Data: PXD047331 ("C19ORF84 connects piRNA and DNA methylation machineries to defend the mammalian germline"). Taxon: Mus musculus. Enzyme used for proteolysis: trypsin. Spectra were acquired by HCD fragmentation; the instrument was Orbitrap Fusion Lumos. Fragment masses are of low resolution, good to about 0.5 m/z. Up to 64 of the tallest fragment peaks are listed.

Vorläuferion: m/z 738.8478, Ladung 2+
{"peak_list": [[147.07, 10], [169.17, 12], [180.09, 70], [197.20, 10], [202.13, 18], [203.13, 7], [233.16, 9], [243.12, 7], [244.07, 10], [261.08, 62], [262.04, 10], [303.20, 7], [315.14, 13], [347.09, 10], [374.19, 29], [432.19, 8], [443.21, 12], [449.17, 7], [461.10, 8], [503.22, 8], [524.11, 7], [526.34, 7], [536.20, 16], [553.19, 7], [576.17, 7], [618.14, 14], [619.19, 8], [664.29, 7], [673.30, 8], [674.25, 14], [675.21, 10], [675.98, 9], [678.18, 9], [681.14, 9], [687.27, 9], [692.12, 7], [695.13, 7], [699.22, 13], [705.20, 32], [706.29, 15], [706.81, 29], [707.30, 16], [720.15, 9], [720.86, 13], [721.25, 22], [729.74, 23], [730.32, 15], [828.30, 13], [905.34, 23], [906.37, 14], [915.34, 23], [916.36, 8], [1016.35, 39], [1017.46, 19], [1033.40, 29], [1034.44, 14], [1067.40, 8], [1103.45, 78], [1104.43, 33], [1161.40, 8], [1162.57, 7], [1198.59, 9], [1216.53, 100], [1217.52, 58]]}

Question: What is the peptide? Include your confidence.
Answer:
- LM[+15.9949]LSTSEYSQSSK: 99%

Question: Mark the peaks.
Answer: 147.07 y1 +K; 449.17 y4 +QSS; 536.20 y5 +S; 699.22 y6 +Y; 828.30 y7 +E; 915.34 y8 +S; 1016.35 y9 +T; 1103.45 y10 +S; 1216.53 y11 +L; 261.08 b2 +LM[+15.9949]; 374.19 b3 +L; 461.10 b4 +S; 303.20 y3-H2O; 432.19 y4-NH3; 673.30 y12-H2O²⁺; 243.12 b2-H2O; 244.07 b2-NH3; 443.21 b4-H2O; 233.16 a2; 729.74 parent-H2O²⁺; 916.36 y8 M+1; 1017.46 y9 M+1; 1104.43 y10 M+1; 1217.52 y11 M+1

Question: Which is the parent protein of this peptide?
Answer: TP53-binding protein 1 (Tp53bp1, P70399), residues 515 to 527; the same sequence is also encoded elsewhere (other genes: 1).

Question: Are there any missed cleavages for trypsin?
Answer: None were missed.

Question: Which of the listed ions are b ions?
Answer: b2, b3 and b4.

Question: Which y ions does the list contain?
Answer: y1, y4, y5, y6, y7, y8, y9, y10 and y11.